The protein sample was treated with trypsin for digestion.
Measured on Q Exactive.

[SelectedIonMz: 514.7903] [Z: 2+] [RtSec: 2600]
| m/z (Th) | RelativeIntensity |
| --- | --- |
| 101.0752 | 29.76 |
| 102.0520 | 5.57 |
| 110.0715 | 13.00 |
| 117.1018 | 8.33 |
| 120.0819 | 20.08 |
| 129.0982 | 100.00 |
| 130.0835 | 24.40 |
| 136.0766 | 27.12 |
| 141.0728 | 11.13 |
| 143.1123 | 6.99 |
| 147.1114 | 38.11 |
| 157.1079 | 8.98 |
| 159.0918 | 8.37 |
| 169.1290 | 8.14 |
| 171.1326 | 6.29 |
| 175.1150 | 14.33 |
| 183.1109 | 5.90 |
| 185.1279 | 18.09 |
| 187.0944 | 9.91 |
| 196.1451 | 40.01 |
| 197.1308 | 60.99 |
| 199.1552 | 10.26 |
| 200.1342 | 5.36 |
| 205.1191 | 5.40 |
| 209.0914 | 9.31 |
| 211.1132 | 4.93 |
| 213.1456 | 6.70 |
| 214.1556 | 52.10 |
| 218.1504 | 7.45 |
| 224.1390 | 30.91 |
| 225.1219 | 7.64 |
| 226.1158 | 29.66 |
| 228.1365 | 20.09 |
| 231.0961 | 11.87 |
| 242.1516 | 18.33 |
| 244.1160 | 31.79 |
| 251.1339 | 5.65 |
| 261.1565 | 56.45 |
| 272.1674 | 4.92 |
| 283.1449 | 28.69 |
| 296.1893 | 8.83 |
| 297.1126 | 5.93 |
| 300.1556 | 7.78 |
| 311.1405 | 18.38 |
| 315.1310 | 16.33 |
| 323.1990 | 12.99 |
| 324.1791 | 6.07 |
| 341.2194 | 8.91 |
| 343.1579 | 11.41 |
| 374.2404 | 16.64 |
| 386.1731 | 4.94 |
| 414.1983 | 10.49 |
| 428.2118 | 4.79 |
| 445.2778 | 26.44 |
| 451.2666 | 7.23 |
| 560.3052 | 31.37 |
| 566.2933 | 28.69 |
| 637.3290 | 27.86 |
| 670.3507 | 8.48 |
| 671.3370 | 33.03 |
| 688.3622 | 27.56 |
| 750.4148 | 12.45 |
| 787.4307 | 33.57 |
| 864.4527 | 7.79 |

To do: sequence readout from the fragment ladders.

Since the precursor at m/z 514.7903 has charge 2+, its neutral mass is 1027.566 Da.

From a start of water plus a proton (19.018), the y ions read from the C-terminal end:
y1 147.1114: +128.0936 = K
y2 261.1565: +114.0451 = N
y3 374.2404: +113.0839 = L/I
y4 445.2778: +71.0374 = A
y5 560.3052: +115.0274 = D
y6 688.3622: +128.0570 = Q
y7 787.4307: +99.0685 = V
How far from the last y ion to MH+? 241.14 = possibly L/I + Q

From the N-terminus, the b series, with one proton (1.007) as its origin:
b2 242.1516: +241.1443 = possibly L/I + Q
b3 341.2194: +99.0678 = V

Putting the steps together: <241.1443>VQDALNK. This is not a full sequence. L = Leu or Ile.

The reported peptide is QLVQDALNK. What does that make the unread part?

241.1443 = QL (calculated 241.143)
Its calculated mass is 1027.566 Da, and the precursor gives 1027.566.

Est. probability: 99%
Peak annotations:
y1: 147.1114
a2: 214.1556
b2-H2O: 224.1390
b2-NH3: 225.1219
b2: 242.1516
y2: 261.1565
int DAL: 300.1556
int QDA: 315.1310
b3: 341.2194
y3: 374.2404
int VQDA: 414.1983
int QDAL: 428.2118
y4: 445.2778
b4-H2O: 451.2666
y5: 560.3052
b5-H2O: 566.2933
b6-H2O: 637.3290
y6-H2O: 670.3507
y6-NH3: 671.3370
y6: 688.3622
b7-H2O: 750.4148
y7: 787.4307
b8-H2O: 864.4527